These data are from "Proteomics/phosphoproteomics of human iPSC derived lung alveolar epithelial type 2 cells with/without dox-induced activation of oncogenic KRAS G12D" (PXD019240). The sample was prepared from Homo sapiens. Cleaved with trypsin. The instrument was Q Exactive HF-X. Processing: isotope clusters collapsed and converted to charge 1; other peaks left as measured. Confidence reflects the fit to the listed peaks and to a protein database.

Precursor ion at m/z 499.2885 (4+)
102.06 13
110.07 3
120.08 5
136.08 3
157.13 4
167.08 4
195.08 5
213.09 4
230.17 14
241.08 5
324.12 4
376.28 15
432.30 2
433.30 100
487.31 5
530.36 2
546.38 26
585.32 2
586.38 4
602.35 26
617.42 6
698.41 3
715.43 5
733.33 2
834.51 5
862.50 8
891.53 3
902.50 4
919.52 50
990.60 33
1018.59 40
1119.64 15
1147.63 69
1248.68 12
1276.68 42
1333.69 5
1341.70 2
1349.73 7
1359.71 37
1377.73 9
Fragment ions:
y2 433.30
b8 1147.63
b6 919.52
b9 1276.68
b7 1018.59
b10-H2O 1359.71
a7 990.60
b3 602.35
y3 546.38
a8 1119.64
y1 376.28
tag ion 230.17
Imm-E 102.06
a9 1248.68
b10 1377.73
b5 862.50
a10 1349.73
y4 617.42
Imm-F 120.08
b4 715.43
a5 834.51
b6-NH3 902.50
a6 891.53
b4-NH3 698.41
b3-NH3 585.32
Proposed peptide: [TMT6plex]-RTDIFGVEETAIGK[TMT6plex]
Match probability: 99%
Could also be: none
Modified residues: a TMT 6/10/11-plex tag on the N-terminus and a TMT 6/10/11-plex tag on K14
Precursor mass error: -0.0 ppm
Share of listed intensity explained: 91%
Bonds covered: 11 of 13
Protein's organism: Homo sapiens